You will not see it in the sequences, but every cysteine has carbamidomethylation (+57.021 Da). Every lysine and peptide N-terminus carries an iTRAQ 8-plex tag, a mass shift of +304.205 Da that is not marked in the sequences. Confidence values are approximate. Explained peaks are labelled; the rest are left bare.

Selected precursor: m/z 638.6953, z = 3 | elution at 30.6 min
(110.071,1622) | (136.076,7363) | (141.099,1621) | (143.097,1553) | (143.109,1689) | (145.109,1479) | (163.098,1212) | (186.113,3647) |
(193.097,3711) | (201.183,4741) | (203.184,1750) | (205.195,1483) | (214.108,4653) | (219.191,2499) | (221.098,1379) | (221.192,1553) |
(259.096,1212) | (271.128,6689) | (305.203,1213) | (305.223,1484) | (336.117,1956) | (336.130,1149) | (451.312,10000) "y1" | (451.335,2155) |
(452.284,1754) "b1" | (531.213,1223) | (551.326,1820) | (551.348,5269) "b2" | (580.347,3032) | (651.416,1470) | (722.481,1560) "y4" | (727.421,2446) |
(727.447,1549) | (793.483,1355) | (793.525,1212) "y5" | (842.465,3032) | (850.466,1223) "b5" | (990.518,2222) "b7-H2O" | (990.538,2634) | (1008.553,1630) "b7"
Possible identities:
1. FVPDSASIAASIK (confidence 90%)
Modified residues: only the fixed ones
Precursor mass error: -23.1 ppm
Explained intensity: 25%
Bond coverage: 7 of 12
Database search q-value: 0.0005
Order taken from the database: P3-S5, A6-S7, A10-I12

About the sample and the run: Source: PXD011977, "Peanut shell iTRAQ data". Source species: Arachis hypogaea. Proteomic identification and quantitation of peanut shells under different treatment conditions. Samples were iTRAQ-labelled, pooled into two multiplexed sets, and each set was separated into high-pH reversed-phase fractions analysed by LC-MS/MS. Experimental condition: run type: fraction series; material: shell; extract: high-pH reversed-phase peptide fraction; itraq channels: mixed treatment conditions. For digestion, trypsin was used. Instrument used: TripleTOF 5600.